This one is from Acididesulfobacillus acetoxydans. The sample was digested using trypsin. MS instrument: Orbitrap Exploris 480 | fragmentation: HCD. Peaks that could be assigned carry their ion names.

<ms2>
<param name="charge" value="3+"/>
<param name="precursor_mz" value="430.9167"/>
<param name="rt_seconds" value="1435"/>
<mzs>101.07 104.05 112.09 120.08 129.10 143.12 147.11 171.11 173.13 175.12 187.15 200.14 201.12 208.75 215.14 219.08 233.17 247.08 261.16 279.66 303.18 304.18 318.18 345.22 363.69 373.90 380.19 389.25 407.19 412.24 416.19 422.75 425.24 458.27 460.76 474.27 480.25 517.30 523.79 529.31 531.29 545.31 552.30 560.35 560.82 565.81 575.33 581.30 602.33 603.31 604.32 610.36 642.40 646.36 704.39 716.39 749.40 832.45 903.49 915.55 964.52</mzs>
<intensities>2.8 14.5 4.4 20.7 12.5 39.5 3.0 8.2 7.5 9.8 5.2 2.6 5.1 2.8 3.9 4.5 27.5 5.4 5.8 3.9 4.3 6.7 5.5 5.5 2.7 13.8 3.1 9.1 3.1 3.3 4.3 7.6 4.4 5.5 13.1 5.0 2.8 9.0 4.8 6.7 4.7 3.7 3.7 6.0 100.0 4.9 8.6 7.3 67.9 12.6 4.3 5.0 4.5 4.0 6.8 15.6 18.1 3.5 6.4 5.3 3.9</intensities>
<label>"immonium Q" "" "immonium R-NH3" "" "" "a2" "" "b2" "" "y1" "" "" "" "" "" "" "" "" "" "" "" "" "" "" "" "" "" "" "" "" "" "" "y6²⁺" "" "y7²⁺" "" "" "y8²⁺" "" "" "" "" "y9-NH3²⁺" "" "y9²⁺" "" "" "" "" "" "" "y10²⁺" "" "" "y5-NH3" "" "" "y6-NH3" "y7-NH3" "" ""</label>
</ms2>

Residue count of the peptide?
11 residues in total.

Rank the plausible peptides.
#1 AVSLAQYLNRR, probability 0.99

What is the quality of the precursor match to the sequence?
The calculated m/z equals 430.9141; accordingly, the error equals +6.1 ppm.